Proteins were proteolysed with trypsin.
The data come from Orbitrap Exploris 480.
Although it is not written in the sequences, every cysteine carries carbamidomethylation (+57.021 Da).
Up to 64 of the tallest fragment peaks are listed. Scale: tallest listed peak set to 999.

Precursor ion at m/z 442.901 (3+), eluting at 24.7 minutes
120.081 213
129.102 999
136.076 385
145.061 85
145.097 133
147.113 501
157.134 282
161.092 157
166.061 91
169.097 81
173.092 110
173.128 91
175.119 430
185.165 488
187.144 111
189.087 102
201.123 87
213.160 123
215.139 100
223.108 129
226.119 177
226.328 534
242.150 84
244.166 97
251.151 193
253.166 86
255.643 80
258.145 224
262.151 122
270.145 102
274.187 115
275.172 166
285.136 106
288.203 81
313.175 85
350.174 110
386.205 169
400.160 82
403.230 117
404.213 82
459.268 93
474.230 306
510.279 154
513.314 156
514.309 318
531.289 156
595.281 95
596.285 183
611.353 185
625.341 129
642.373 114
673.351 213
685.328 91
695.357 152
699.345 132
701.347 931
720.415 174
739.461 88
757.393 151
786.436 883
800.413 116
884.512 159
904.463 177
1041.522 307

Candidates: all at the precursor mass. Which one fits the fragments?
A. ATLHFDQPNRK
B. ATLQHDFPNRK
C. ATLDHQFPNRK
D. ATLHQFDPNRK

Candidate A. Matched b and y ions by option: 8 for A, 4 for B, 4 for C and 5 for D.

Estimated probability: 99%
Marked peaks: 147.113 (y1) | 514.309 (y4) | 642.373 (y5) | 757.393 (y6) | 904.463 (y7) | 1041.522 (y8) | 173.092 (b2) | 685.328 (b6) | 129.102 (y1-H2O) | 625.341 (y5-NH3) | 313.175 (y5-NH3^2+) | 145.097 (a2) | 120.081 (imm(F))